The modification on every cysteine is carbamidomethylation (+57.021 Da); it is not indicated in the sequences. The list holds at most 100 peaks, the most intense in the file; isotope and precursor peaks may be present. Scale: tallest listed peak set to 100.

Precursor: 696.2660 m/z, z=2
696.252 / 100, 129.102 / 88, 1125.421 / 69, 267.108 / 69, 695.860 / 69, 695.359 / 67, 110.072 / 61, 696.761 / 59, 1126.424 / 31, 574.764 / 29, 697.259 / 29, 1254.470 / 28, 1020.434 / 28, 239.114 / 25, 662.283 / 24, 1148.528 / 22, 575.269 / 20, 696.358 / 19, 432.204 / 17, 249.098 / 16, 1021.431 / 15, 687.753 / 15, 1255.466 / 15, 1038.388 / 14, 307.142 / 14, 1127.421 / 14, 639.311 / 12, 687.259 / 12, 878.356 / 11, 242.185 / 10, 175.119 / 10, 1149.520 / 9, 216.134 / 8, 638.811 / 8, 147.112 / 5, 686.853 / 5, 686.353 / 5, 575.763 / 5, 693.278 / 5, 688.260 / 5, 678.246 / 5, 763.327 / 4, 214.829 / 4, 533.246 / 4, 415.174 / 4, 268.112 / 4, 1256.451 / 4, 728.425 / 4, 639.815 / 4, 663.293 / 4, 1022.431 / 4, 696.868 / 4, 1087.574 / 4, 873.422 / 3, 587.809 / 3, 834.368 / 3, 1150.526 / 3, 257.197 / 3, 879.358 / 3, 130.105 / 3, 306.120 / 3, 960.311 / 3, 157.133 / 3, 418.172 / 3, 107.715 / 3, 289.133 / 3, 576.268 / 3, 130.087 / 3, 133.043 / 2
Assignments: y1 at 175.119, y3 at 432.204, y4 at 533.246, y5 at 693.278, y7 at 878.356, y8 at 1038.388, y9 at 1125.421, y10 at 1254.470, b2 at 267.108, y3-17 at 415.174, b2-18 at 249.098, a2 at 239.114, p-18^2+ at 687.259, p-17^2+ at 687.753, imm. H at 110.072, imm. C(cam) at 133.043, b2 isotope at 268.112, p-17^2+ isotope at 688.260, y7 isotope at 879.358, y9 isotope at 1126.424, y9 2nd isotope at 1127.421, y10 isotope at 1255.466
Peptide: HESCGQCTPCR
Match confidence: 0.99
Mods: only the fixed ones
Error: -0.1 ppm
Matched intensity: 37%
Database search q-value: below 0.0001
Protein match: NADH dehydrogenase [ubiquinone] flavoprotein 1, mitochondrial (100122492, A0A7M6UM57)
Species: Nasonia vitripennis
Another precursor seems to contribute: IKKGEATPEECK [z=2] - y1 at 147.112, b2 at 242.185, y2 at 307.142, y5 at 662.283, b7 at 728.425, y6 at 763.327, y7 at 834.368, y9 at 1020.434, y10 at 1148.528

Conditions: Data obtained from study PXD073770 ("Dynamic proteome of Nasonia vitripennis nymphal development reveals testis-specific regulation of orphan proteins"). The material is from Nasonia vitripennis. Peptides were generated by digestion with trypsin. Source instrument: Q Exactive HF.